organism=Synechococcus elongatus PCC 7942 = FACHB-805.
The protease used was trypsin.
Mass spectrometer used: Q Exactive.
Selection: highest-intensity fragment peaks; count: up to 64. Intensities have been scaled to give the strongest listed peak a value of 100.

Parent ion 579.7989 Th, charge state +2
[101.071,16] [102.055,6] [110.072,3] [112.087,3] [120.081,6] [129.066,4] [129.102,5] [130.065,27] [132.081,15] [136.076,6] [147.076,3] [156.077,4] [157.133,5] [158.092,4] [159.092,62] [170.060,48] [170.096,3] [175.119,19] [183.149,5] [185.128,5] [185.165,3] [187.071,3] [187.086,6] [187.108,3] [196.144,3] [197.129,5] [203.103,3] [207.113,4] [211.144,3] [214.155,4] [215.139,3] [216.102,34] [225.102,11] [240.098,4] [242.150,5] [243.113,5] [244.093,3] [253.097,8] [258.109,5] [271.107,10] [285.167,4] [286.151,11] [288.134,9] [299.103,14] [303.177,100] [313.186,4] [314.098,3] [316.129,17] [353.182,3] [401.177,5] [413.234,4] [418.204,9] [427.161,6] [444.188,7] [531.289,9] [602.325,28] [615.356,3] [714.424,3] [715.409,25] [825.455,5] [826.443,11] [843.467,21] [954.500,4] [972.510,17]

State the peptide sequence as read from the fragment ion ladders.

With a charge of 2+, the precursor at m/z 579.7989 amounts to 1157.583 Da as a neutral molecule.

For the y series, read from the C-terminus and start from water plus a proton (19.018):
y1 175.119: +156.101 = R
y2 303.177: +128.058 = Q
y3 418.204: +115.027 = D
y4 531.289: +113.085 = L/I
y5 602.325: +71.036 = A
y6 715.409: +113.084 = L/I
y7 843.467: +128.058 = Q
y8 972.510: +129.043 = E
From the last y ion up to MH+: 186.08 = W

Reading from the N-terminal end, the b series starts at a proton (1.007):
b2 316.129: +315.122 = tentatively E + W, order unknown
b3 444.188: +128.059 = Q

The peptide in the match is WEQLAIDQR, at 1157.583 Da by calculation. The ladders do not distinguish L from I.

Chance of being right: 99%
Identified fragments:
- 101.071: immonium Q
- 102.055: immonium E
- 112.087: immonium R-17
- 157.133: internal LA-28
- 158.092: y1-17
- 159.092: immonium W
- 175.119: y1
- 185.128: internal LA
- 214.155: internal QL-28
- 240.098: internal EQ-18
- 242.150: internal QL
- 244.093: internal DQ
- 258.109: internal EQ
- 285.167: y2-18
- 286.151: y2-17
- 288.134: a2
- 303.177: y2
- 313.186: internal QLA
- 316.129: b2
- 401.177: y3-17
- 413.234: y7-18^2
- 418.204: y3
- 427.161: b3-17
- 444.188: b3
- 531.289: y4
- 602.325: y5
- 715.409: y6
- 825.455: y7-18
- 826.443: y7-17
- 843.467: y7
- 954.500: y8-18
- 972.510: y8